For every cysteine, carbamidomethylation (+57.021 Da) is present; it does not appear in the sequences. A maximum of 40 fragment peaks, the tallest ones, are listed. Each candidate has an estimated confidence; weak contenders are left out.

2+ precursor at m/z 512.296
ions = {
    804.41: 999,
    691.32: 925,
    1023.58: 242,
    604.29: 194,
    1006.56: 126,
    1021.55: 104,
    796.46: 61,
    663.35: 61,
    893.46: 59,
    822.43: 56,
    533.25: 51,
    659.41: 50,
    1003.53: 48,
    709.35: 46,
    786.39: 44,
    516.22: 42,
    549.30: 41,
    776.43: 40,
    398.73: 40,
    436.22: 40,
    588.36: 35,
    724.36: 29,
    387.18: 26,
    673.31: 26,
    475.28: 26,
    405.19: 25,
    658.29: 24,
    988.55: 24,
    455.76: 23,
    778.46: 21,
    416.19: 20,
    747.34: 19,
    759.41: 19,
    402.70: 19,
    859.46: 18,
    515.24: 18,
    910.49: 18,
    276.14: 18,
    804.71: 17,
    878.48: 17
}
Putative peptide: LNHAINLTK
ID confidence: 90%
Formula: C45H78N14O13
Intensity explained: 21%
Bond coverage: 7 of 8
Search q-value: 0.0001
Protein: PH domain-containing protein (PDIGIT_LOCUS7539, A0A9W4UEY8)
Species: Periconia digitata
Measured neutral mass: 1022.577 Da
Order not shown by the fragments: T8-K9
Identified fragments: y(7)^2 at 398.73 | b(4) at 436.22 | y(8)^2 at 455.76 | y(4) at 475.28 | b(5) at 549.30 | y(5) at 588.36 | y(6) at 659.41 | b(6) at 663.35 | b(7)-NH3 at 759.41 | b(7) at 776.43 | y(7)-H2O at 778.46 | y(7) at 796.46 | b(8)-H2O at 859.46 | y(8)-NH3 at 893.46 | y(8) at 910.49 | precursor at 1023.58
Likely co-fragmented peptide: SMLSAQEEK [z=2] - y(3) at 405.19 | y(4) at 533.25 | y(6) at 691.32 | y(7) at 804.41

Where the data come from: Sample species: Periconia digitata. The proteins were cleaved with trypsin. Source instrument: timsTOF Pro.